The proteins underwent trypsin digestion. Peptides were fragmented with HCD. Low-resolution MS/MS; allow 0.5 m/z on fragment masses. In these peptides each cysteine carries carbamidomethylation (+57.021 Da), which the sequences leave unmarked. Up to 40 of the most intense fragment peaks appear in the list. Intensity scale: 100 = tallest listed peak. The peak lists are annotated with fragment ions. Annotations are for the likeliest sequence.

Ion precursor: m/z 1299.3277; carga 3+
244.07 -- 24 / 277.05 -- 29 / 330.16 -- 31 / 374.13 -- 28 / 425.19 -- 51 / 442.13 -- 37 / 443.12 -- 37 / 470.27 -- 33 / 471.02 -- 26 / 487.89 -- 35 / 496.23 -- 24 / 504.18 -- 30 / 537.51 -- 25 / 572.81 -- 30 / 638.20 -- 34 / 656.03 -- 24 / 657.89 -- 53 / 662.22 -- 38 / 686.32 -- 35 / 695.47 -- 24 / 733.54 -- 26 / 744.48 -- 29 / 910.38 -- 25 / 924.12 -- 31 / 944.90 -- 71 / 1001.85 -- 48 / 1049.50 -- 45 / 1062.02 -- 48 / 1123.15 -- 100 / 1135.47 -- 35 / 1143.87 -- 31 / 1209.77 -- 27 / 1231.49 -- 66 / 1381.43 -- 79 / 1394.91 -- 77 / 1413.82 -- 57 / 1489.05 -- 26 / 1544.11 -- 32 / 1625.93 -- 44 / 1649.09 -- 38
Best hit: no reliable match